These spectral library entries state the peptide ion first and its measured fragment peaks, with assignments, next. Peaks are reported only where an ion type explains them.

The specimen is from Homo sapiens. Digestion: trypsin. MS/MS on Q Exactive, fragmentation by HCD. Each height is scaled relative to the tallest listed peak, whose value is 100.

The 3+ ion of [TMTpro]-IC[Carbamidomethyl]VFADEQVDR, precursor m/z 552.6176
101.0713; 7 (imm. Q) | 102.0553; 6 (imm. E) | 112.0872; 5 (imm. R-17) | 120.0809; 100 (imm. F) | 158.0923; 7 (y1-17)
175.1189; 46 (y1) | 187.0714; 6 (AD internal) | 273.1189; 5 (y2-17) | 290.1454; 5 (y2) | 305.2140; 16 (tag ion)
389.2137; 4 (y3) | 390.3036; 12 (a1) | 418.2983; 44 (b1) | 517.2730; 9 (y4) | 550.3347; 8 (a2)
578.3290; 46 (b2) | 628.3060; 4 (y5-18) | 646.3158; 14 (y5) | 649.4025; 10 (a3) | 659.3916; 15 (b3-18)
677.3974; 19 (b3) | 761.3422; 12 (y6) | 832.3788; 16 (y7) | 979.4474; 7 (y8)
Reliability: 0.99

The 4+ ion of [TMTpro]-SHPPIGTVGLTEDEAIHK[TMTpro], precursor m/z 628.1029
102.0552; 10 (imm. E) | 110.0714; 56 (imm. H) | 167.1176; 4 (PP-28 internal) | 183.1489; 17 (PI-28 internal) | 195.1125; 5 (PP internal)
211.1437; 5 (PI internal) | 231.0972; 5 (TE internal) | 245.0764; 8 (ED internal) | 254.1494; 4 (IGT-18 internal) | 265.1559; 14 (b2^2)
268.1650; 4 (PIG internal) | 272.1597; 4 (IGT internal) | 294.6924; 38 (y2^2) | 305.2137; 19 (tag ion) | 308.1962; 7 (PPI internal)
313.6819; 12 (b3^2) | 316.1133; 4 (DEA internal) | 346.1239; 8 (TED internal) | 351.2347; 4 (y3^2) | 364.2509; 5 (a1)
365.2178; 6 (PPIG internal) | 392.2457; 47 (b1) | 418.7502; 7 (b5^2) | 447.2613; 4 (b6^2) | 451.3192; 59 (y1)
466.2657; 4 (PPIGT internal) | 488.7797; 18 (b7-18^2) | 501.3096; 38 (a2) | 511.2937; 21 (b2-18) | 529.3044; 100 (b2)
538.3112; 4 (b8-18^2) | 547.3193; 6 (b8^2) | 565.3341; 3 (PPIGTV internal) | 575.8298; 19 (b9^2) | 588.3778; 53 (y2)
632.3741; 6 (b10^2) | 673.8903; 4 (b11-18^2) | 701.4620; 9 (y3) | 708.8854; 3 (y10^2) | 772.4990; 5 (y4)
804.9305; 4 (b13^2) | 836.4896; 4 (b5)
Reliability: 0.99

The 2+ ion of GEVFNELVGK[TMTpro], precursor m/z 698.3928
102.0550; 8 (imm. E) | 120.0807; 38 (imm. F) | 159.0759; 6 (a2) | 187.0708; 28 (b2) | 201.1230; 4 (EV-28 internal)
219.1486; 7 (VF-28 internal) | 226.0813; 5 (NE-18 internal) | 229.1177; 5 (EV internal) | 244.0922; 18 (NE internal) | 247.1435; 6 (VF internal)
258.1440; 4 (a3) | 262.1178; 17 (FN internal) | 286.1387; 21 (b3) | 305.2133; 17 (tag ion) | 357.1759; 10 (NEL internal)
391.1600; 16 (FNE internal) | 451.3188; 24 (y1) | 490.2274; 4 (EVFN internal) | 508.3402; 100 (y2) | 530.2230; 8 (b5-17)
607.4083; 56 (y3) | 720.4922; 24 (y4) | 849.5349; 7 (y5) | 963.5749; 6 (y6)
Reliability: 0.99

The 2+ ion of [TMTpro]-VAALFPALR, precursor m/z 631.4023
112.0872; 10 (imm. R-17) | 120.0811; 55 (imm. F) | 141.1023; 10 (PA-28 internal) | 158.0926; 18 (y1-17) | 169.0972; 31 (PA internal)
175.1191; 100 (y1) | 245.1287; 7 (FP internal) | 256.1656; 13 (AAL internal) | 271.1765; 22 (y2-17) | 282.1814; 18 (PAL internal)
288.2030; 9 (y2) | 305.2144; 31 (tag ion) | 316.1655; 10 (FPA internal) | 342.2140; 7 (y3-17) | 376.2884; 25 (a1)
404.2833; 39 (b1) | 439.2669; 54 (y4-17) | 456.2934; 41 (y4) | 475.3210; 27 (b2) | 546.3576; 58 (b3)
586.3354; 16 (y5-17) | 603.3621; 17 (y5) | 659.4418; 68 (b4) | 716.4453; 10 (y6) | 778.5145; 9 (a5)
787.4830; 14 (y7) | 806.5103; 37 (b5) | 858.5201; 40 (y8)
Reliability: 0.99

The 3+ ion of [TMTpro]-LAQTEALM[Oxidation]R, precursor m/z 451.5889
101.0713; 23 (imm. Q) | 102.0553; 15 (imm. E) | 112.0873; 3 (imm. R-17) | 158.0924; 6 (y1-17) | 175.1189; 28 (y1)
258.1558; 13 (y2-64) | 302.1345; 6 (TEA internal) | 305.2141; 32 (tag ion) | 322.1544; 7 (y2) | 371.2400; 20 (y3-64)
390.3034; 29 (a1) | 418.2984; 100 (b1) | 435.2389; 8 (y3) | 442.2770; 48 (y4-64) | 461.3405; 5 (a2)
489.3355; 62 (b2) | 506.2756; 15 (y4) | 571.3199; 25 (y5-64) | 617.3936; 16 (b3) | 635.3186; 4 (y5)
672.3674; 25 (y6-64) | 736.3630; 5 (y6)
Reliability: 0.99

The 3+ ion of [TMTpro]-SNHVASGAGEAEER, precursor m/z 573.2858
102.0552; 3 (imm. E) | 110.0716; 100 (imm. H) | 158.0924; 4 (y1-17) | 175.1191; 14 (y1) | 287.1338; 5 (y2-17)
304.1609; 11 (y2) | 313.6634; 7 (b3-17^2) | 322.1777; 42 (b3^2) | 364.2516; 3 (a1) | 392.2457; 7 (b1)
478.2950; 7 (a2) | 488.2784; 7 (b2-18) | 504.2406; 8 (y4) | 506.2902; 72 (b2) | 615.3537; 7 (a3)
626.3199; 5 (b3-17) | 643.3480; 12 (b3) | 690.3020; 6 (y6) | 818.3594; 7 (y8) | 905.3995; 18 (y9)
958.4224; 4 (y10-18) | 976.4359; 34 (y10) | 1075.4978; 9 (y11)
Reliability: 0.99